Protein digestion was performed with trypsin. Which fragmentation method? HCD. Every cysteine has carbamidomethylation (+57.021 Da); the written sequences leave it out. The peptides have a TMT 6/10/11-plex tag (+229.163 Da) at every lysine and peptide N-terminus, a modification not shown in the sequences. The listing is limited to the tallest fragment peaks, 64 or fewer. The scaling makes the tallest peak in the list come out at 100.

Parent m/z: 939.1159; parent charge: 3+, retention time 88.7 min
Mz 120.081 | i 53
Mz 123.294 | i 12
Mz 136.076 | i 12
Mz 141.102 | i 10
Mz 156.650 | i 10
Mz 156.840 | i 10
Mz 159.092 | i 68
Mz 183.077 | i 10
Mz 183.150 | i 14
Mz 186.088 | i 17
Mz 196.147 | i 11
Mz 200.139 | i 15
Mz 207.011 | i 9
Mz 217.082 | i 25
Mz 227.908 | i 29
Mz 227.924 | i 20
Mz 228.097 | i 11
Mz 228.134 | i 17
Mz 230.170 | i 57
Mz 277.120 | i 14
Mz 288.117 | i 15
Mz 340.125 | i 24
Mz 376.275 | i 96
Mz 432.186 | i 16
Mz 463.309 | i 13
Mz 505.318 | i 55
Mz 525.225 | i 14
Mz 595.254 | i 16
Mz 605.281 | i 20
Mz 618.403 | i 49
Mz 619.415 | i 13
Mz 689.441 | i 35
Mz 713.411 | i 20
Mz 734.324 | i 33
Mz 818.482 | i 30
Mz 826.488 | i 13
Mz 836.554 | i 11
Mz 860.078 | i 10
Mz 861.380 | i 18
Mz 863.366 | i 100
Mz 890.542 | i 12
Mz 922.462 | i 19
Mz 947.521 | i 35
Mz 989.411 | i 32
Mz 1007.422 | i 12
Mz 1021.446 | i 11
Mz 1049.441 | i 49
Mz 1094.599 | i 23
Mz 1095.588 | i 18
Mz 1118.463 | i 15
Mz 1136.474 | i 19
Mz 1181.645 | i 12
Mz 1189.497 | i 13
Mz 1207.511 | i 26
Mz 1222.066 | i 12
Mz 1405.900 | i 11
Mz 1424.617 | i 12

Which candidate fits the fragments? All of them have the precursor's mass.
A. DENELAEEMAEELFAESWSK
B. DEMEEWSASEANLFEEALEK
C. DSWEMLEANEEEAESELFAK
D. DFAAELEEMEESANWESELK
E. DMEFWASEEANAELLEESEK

Pick B, DEMEEWSASEANLFEEALEK.

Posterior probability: 0.99
Peak assignments: 376.275 (y1+ +K), 505.318 (y2+ +E), 618.403 (y3+ +L), 689.441 (y4+ +A), 818.482 (y5+ +E), 947.521 (y6+ +E), 1094.599 (y7+ +F), 605.281 (b3+ +DEM), 734.324 (b4+ +E), 863.366 (b5+ +E), 1049.441 (b6+ +W), 1136.474 (b7+ +S), 1207.511 (b8+ +A), 1118.463 (b7-H2O+), 1189.497 (b8-H2O+), 1021.446 (a6+), 186.088 (int. AN), 200.139 (int. NL-CO), 217.082 (int. SE), 228.134 (int. NL), 277.120 (int. FE), 288.117 (int. ASE), 432.186 (int. WSAS), 120.081 (imm F), 159.092 (imm W), 230.170 (intact tag)